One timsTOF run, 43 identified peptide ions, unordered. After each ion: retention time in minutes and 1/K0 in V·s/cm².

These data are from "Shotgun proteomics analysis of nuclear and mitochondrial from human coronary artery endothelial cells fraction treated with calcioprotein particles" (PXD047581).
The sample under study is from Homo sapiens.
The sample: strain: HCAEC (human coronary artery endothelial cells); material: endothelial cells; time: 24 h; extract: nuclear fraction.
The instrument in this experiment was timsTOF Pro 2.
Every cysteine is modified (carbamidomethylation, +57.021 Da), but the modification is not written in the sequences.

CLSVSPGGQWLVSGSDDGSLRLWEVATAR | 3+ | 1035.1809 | 48.3 min | 1.063
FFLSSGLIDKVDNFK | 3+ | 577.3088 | 43.4 min | 0.847
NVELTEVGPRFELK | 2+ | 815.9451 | 33.2 min | 1.073
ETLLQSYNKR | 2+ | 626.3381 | 12.8 min | 0.947
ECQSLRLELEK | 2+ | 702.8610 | 19.1 min | 0.964
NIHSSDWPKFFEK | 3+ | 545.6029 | 26.1 min | 0.847
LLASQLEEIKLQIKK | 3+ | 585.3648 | 31.5 min | 0.869
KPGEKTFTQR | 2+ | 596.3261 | 6.9 min | 0.892
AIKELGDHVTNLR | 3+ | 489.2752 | 14.8 min | 0.834
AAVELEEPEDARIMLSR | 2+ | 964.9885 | 32.9 min | 1.178
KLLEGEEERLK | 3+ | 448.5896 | 11.3 min | 0.768
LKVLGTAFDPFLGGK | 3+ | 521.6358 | 42.5 min | 0.787
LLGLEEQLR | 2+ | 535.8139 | 30.6 min | 0.870
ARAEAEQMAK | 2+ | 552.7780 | 6.8 min | 0.866
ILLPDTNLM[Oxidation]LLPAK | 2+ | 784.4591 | 43.2 min | 1.054
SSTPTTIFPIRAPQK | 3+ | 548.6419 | 27.1 min | 0.760
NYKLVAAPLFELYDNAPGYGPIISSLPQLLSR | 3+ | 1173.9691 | 53.3 min | 1.133
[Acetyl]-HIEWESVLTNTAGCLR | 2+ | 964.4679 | 45.0 min | 1.152
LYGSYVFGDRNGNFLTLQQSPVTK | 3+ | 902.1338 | 41.6 min | 0.985
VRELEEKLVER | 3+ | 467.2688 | 12.6 min | 0.767
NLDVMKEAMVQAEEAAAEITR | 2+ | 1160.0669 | 51.1 min | 1.271
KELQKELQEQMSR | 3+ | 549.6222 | 13.1 min | 0.773
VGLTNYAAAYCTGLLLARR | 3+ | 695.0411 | 40.7 min | 0.953
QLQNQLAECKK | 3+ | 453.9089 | 8.6 min | 0.741
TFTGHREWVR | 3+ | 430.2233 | 9.5 min | 0.750
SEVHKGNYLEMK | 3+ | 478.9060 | 21.8 min | 0.795
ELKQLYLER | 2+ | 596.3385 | 17.5 min | 0.925
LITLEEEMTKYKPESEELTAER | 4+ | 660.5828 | 34.4 min | 0.932
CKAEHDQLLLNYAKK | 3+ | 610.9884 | 12.7 min | 0.883
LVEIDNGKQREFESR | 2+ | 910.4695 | 13.6 min | 1.107
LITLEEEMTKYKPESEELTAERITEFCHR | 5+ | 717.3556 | 39.1 min | 0.943
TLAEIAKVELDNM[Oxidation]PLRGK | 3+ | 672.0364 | 30.0 min | 0.894
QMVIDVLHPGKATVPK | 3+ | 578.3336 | 26.6 min | 0.922
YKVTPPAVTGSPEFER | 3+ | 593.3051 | 24.3 min | 0.831
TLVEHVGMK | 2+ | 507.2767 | 11.8 min | 0.848
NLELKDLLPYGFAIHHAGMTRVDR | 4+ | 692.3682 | 40.5 min | 0.940
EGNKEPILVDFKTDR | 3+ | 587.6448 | 21.5 min | 0.900
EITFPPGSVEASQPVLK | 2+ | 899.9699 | 37.2 min | 1.090
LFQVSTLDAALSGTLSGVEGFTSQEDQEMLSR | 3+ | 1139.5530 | 52.8 min | 1.139
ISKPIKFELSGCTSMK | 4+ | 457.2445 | 21.1 min | 0.778
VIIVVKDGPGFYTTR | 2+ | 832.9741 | 29.5 min | 1.085
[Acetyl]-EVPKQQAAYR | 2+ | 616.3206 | 10.3 min | 0.932
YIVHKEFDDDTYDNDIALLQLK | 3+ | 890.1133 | 39.2 min | 0.993